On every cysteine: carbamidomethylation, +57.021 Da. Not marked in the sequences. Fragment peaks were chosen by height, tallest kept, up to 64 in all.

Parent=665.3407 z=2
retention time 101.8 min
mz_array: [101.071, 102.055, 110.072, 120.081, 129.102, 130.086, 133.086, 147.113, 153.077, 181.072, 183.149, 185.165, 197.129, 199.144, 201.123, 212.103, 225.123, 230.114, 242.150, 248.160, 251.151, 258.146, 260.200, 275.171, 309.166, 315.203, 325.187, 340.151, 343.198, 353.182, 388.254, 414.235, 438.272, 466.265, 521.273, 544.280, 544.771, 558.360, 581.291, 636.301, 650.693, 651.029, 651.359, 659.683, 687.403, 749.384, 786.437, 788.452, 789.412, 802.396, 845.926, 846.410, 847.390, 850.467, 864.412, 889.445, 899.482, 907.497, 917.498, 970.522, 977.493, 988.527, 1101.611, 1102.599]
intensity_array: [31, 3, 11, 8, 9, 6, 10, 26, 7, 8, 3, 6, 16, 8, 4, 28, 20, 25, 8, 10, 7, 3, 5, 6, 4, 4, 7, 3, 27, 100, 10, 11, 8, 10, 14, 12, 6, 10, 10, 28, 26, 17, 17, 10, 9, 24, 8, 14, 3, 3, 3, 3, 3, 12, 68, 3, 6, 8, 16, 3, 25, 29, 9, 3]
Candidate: [Gln->pyro-Glu]-QLQIDIDCLTK, probability 99%
From protein: TGF-beta-activated kinase 1 and MAP3K7-binding protein 2 (TAB2, Q9NYJ8); Position in protein: 601-611; Neutral mass: 1328.667 Da; Order not fixed by the main ion series: Q1-L2, C8-L9
Peak identities:
101.071,imm. Q
129.102,y(1)-H2O
130.086,y(1)-NH3
147.113,y(1)
197.129,a(2)
225.123,b(2)
242.150,int(LQ)
248.160,y(2)
325.187,a(3)
353.182,b(3)
438.272,a(4)
466.265,b(4)
521.273,y(4)
544.280,y(9)-H2O 2+
544.771,y(9)-NH3 2+
581.291,b(5)
636.301,y(5)
749.384,y(6)
847.390,y(7)-NH3
864.412,y(7)
977.493,y(8)

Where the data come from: organism=Homo sapiens. Experimental condition: strain: U2OS; extract: His10-SUMO-2 conjugate purification (denaturing). Digestion: trypsin. Precursors were fragmented using HCD.